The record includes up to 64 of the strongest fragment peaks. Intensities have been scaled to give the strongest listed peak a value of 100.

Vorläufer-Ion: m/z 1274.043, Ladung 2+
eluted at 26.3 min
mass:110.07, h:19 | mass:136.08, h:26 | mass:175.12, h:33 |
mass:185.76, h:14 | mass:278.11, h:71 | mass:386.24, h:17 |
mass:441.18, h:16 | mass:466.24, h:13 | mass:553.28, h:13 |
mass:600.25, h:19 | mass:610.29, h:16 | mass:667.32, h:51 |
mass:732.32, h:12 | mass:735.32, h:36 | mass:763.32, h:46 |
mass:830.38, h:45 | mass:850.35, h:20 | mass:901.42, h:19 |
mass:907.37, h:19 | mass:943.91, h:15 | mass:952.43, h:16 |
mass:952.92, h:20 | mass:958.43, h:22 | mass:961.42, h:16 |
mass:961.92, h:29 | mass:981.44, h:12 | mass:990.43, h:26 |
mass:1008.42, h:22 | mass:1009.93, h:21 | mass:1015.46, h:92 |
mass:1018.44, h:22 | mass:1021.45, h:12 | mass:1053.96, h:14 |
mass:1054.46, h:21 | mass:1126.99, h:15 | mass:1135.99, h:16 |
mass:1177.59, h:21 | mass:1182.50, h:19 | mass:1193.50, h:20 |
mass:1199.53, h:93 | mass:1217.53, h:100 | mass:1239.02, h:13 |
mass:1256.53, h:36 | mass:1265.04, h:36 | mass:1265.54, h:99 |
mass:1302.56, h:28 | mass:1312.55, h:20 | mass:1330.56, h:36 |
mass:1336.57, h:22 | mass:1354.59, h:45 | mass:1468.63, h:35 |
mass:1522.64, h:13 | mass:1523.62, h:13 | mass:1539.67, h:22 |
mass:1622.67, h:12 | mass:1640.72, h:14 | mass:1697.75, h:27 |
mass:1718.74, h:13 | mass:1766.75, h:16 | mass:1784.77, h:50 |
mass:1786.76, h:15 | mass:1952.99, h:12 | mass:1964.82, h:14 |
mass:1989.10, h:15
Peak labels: 1217.53 = y12+, 1265.54 = parent-NH3++, 1199.53 = y12-H2O+, 1015.46 = y11+, 278.11 = b2+, 667.32 = y7+, 1784.77 = y18+, 763.32 = b7+, 1354.59 = y13+, 830.38 = y8+, 1265.04 = parent-H2O++, 735.32 = a7+, 1330.56 = b13+, 1468.63 = y14+, 175.12 = y1+, 961.92 = y19++ isotope, 1302.56 = a13+, 1697.75 = y17+, 136.08 = imm. Y, 1008.42 = b10+, 1539.67 = y15+, 1018.44 = y21++, 958.43 = y10+, 1336.57 = y13-H2O+, 1009.93 = y21-NH3++, 1054.46 = y22++ isotope, 850.35 = b8+, 1312.55 = b13-H2O+, 1193.50 = b12+, 110.07 = imm. H, 907.37 = b9+, 901.42 = y9+, 1766.75 = y18-H2O+, 610.29 = y6+, 441.18 = b3+, 961.42 = y19++, 1053.96 = y22++, 1640.72 = y16+, 553.28 = y5+, 466.24 = y4+, 1522.64 = y15-NH3+
Match: YNYAGGHSGTANHW(+15.99)GGAYGGSFGSR, probability 90%
PTMs: oxidation on W14; Chemical formula: C111H147N35O36; Theoretical neutral mass: 2546.0748 Da; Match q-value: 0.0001

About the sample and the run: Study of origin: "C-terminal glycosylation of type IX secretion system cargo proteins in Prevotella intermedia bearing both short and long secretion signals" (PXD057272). Sample organism: Prevotella intermedia ATCC 25611 = DSM 20706. Sample conditions: strain: ATCC 25611; medium: brain-heart infusion and tryptic soy broth with hemin, vitamin K and cysteine; time: 24 h growth. The sample was digested using trypsin. The peptides were measured on Orbitrap Fusion Lumos.